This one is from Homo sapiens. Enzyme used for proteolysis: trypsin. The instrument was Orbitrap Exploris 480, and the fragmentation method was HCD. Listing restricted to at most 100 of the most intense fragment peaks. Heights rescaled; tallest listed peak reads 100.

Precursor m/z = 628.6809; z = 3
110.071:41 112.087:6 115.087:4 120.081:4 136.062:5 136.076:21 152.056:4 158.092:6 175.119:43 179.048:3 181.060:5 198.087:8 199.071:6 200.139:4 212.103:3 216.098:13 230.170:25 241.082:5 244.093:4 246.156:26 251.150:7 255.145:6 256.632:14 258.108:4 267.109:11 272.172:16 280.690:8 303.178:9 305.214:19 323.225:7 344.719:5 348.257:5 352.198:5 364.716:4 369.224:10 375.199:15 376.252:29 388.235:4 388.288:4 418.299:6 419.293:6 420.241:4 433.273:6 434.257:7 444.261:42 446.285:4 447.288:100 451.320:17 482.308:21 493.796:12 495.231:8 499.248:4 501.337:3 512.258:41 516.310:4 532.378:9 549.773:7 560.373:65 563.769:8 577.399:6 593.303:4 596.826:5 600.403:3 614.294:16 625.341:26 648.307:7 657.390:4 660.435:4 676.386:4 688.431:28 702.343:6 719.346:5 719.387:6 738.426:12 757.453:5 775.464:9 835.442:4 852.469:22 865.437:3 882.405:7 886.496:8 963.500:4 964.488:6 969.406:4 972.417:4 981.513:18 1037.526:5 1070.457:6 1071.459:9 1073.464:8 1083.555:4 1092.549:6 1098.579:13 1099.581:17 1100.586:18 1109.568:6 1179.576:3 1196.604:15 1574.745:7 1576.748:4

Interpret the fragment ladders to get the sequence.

Precursor neutral mass is 1883.021 Da (m/z 628.6809, charge state 3+).

The y ions, taken from the C-terminus, build up from water plus a proton (19.018):
y1 175.119: +156.101 = R
y2 246.156: +71.037 = A
y3 375.199: +129.043 = E
y4 512.258: +137.059 = H
y5 625.341: +113.083 = L/I
y6 738.426: +113.085 = L/I
y7 852.469: +114.043 = N
y8 981.513: +129.044 = E
y9 1109.568: +128.055 = Q
y10 1196.604: +87.036 = S
Step from the last y ion to MH+: 687.42 = an unresolved gap

Starting from a proton (1.007), the b series reads from the N-terminus:
b1 376.252: +375.245 = A with the terminal +304.21
b2 447.288: +71.036 = A
b3 560.373: +113.085 = L/I
b4 688.431: +128.058 = Q
b5 775.464: +87.033 = S

Sequence matched: (+304.21)-AALQSQENLIHEAR (theoretical mass 1883.019 Da). Caveat: nothing in these steps tells L from I.

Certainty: 99%
Peak labels:
* 175.119 = y1
* 246.156 = y2
* 375.199 = y3
* 512.258 = y4
* 256.632 = y4²⁺
* 625.341 = y5
* 738.426 = y6
* 852.469 = y7
* 981.513 = y8
* 1109.568 = y9
* 1196.604 = y10
* 376.252 = b1
* 447.288 = b2
* 560.373 = b3
* 688.431 = b4
* 775.464 = b5
* 158.092 = y1-NH3
* 495.231 = y4-NH3
* 835.442 = y7-NH3
* 963.500 = y8-H2O
* 964.488 = y8-NH3
* 1092.549 = y9-NH3
* 1179.576 = y10-NH3
* 757.453 = b5-H2O
* 886.496 = b6-NH3
* 348.257 = a1
* 419.293 = a2
* 532.378 = a3
* 660.435 = a4
* 198.087 = int QS-H2O
* 216.098 = int QS
* 244.093 = int EN
* 251.150 = int IH
* 258.108 = int QE
* 267.109 = int HE
* 110.071 = immonium H
* 112.087 = immonium R-NH3
* 305.214 = intact tag